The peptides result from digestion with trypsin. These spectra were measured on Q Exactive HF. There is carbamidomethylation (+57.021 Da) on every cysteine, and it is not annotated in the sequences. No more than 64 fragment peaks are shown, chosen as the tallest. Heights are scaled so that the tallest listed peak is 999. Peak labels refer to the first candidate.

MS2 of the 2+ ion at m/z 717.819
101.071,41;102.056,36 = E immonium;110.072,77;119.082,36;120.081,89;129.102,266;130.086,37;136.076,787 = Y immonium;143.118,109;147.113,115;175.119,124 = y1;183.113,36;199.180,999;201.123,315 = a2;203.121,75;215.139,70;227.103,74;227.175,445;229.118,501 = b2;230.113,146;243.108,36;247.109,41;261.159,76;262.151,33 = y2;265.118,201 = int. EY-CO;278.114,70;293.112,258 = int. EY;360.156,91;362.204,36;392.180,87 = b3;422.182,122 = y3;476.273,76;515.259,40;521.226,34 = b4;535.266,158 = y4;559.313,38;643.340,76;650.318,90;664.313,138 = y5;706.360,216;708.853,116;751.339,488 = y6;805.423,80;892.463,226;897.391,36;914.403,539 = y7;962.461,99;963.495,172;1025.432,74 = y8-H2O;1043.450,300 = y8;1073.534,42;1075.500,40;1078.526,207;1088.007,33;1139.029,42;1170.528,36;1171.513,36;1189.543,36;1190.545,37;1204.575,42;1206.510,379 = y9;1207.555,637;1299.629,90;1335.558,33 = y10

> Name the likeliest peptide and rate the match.
VEYEYSEICSR (0.90)

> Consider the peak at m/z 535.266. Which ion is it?
mz=535.266; ion=y4; description=the last 4 residues (ICSR), charge 1+

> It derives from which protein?
Cytochrome P450 (A0A7M7HBD9), residues 577 to 587; it is shared, with other genes numbering 1.

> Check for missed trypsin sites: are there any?
No site was missed.

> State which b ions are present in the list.
b2, b3 and b4.